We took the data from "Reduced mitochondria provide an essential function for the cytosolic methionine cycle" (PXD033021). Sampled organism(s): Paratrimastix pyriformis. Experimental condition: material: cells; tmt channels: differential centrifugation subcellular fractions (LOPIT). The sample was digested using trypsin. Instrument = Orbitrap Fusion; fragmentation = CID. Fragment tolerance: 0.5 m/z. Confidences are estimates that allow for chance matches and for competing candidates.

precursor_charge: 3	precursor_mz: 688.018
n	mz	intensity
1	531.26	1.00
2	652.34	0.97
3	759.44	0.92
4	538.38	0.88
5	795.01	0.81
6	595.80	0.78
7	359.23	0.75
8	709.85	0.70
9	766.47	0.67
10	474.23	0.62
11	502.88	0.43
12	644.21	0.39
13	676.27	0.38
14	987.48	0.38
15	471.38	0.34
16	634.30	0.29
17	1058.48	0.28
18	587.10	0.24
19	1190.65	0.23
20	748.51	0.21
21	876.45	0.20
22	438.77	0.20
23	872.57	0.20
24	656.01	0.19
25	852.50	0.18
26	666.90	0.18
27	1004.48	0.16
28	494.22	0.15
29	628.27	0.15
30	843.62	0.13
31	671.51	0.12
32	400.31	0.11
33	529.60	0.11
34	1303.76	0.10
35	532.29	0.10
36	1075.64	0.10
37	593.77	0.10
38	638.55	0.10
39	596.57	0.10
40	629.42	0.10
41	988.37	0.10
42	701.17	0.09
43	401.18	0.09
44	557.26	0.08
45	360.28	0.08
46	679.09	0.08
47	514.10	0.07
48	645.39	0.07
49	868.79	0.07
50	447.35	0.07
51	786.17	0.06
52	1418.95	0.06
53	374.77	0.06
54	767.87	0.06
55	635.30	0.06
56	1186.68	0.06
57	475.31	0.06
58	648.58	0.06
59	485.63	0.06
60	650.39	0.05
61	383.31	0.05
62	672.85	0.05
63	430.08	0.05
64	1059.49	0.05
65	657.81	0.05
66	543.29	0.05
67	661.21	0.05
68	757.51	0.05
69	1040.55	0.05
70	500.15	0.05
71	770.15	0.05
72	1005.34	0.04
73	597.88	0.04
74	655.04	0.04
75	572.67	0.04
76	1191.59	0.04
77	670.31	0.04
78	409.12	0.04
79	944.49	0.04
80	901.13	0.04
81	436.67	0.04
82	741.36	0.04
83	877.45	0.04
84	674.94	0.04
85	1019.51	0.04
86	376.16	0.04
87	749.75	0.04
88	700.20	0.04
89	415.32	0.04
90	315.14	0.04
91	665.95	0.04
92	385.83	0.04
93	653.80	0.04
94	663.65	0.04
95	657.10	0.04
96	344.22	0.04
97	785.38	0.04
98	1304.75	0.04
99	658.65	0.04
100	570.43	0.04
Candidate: (+229.16)-GIAYNQQADIDLGDPSR
Certainty: secure
Formula: C85[13C]4H141N24[15N]O31 | Monoisotopic mass: 2061.0330 Da | Protein match: alpha-1,3-mannosyl-glycoprotein 2-beta-N-acetylglucosaminyltransferase (PAPYR_8739, A0ABQ8UE42) | Residues: 348-364 | Species: Paratrimastix pyriformis | Measured neutral mass: 2061.032 Da | Order taken from the database: G1-I2
Ions assigned: {"359.23": "y3", "474.23": "y4", "531.26": "y5", "644.21": "y6", "759.44": "y7", "872.57": "y8", "436.67": "y8 2+", "987.48": "y9", "494.22": "y9 2+", "1058.48": "y10", "1186.68": "y11", "593.77": "y11 2+", "657.81": "y12 2+", "400.31": "b2", "471.38": "b3", "634.30": "b4", "748.51": "b5", "876.45": "b6", "438.77": "b6 2+", "1004.48": "b7", "502.88": "b7 2+", "1075.64": "b8", "538.38": "b8 2+", "1190.65": "b9", "595.80": "b9 2+", "1303.76": "b10", "652.34": "b10 2+", "709.85": "b11 2+", "766.47": "b12 2+", "795.01": "b13 2+", "852.50": "b14 2+", "901.13": "b15 2+", "944.49": "b16 2+", "741.36": "y7-H2O", "1040.55": "y10-H2O", "587.10": "b9-H2O 2+", "843.62": "b14-H2O 2+", "529.60": "y10 2+ or b8-H2O 2+", "360.28": "y3 isotope", "475.31": "y4 isotope", "532.29": "y5 isotope", "635.30": "b4 isotope", "645.39": "y6 isotope", "877.45": "b6 isotope", "988.37": "y9 isotope", "1005.34": "b7 isotope", "1059.49": "y10 isotope", "1191.59": "b9 isotope", "1304.75": "b10 isotope"}